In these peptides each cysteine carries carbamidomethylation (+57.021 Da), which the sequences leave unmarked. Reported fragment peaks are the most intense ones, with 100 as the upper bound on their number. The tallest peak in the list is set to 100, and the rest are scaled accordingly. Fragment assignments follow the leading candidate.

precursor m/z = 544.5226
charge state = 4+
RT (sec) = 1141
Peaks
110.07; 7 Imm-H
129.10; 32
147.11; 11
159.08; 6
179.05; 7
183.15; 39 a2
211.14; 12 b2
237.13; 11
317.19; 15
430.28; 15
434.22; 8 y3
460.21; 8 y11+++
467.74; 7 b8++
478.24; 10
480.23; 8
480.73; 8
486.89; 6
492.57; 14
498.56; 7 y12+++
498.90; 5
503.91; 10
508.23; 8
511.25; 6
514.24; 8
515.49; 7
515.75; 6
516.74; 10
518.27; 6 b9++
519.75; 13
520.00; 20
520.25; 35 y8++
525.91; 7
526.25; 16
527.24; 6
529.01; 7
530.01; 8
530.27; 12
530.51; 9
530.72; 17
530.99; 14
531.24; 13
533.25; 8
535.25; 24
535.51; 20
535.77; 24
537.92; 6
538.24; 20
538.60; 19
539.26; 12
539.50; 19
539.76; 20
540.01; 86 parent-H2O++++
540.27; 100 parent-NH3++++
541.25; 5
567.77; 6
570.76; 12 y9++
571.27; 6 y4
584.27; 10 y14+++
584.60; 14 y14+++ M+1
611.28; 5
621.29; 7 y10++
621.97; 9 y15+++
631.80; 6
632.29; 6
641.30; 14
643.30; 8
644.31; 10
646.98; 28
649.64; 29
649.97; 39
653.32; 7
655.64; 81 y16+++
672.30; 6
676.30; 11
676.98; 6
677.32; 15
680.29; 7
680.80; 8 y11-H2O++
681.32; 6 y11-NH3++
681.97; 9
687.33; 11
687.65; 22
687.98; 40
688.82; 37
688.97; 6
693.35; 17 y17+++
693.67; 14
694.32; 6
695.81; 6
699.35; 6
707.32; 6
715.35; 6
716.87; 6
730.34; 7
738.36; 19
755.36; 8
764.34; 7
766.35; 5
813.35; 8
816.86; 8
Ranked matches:
* PITLKEDHTTPEQNHVCR (confidence 0.98)
Molecular formula: C91H147N29O31S
Calculated mass: 2174.0539 Da
Error: +3.4 ppm
Explained intensity: 34%
Bond coverage: 11 of 17
Residues the ladder does not order: K5-E6, P11-N14, V16-R18

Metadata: Peptide fragmentation: HCD. The peptides are synthetic standards.